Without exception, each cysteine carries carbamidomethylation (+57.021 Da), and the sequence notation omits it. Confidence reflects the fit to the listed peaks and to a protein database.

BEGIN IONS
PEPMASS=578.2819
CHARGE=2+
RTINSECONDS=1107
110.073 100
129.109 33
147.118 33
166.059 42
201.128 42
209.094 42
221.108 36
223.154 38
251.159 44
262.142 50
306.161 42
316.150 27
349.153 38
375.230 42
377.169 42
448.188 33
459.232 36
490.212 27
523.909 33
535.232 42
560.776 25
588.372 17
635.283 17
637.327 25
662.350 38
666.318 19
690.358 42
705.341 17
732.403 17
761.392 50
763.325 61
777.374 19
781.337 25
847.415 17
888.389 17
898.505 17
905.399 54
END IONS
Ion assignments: H immonium = 110.073; y2 = 262.142; int SLD = 316.150; y3 = 375.230; b4-H2O = 448.188; b5-H2O = 535.232; b6 = 666.318; y6 = 690.358; y7 = 761.392; b7-H2O = 763.325; b7 = 781.337
Candidate sequences: {"EQHASLDLDK": "confident, 98%"}
Modified residues: none
Calculated monoisotopic mass: 1154.5568 Da
Bonds covered: 5 of 9

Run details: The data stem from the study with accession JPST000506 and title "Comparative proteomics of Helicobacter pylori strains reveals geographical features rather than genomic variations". Experimental condition: organism: Helicobacter pylori. Digestion protease: trypsin.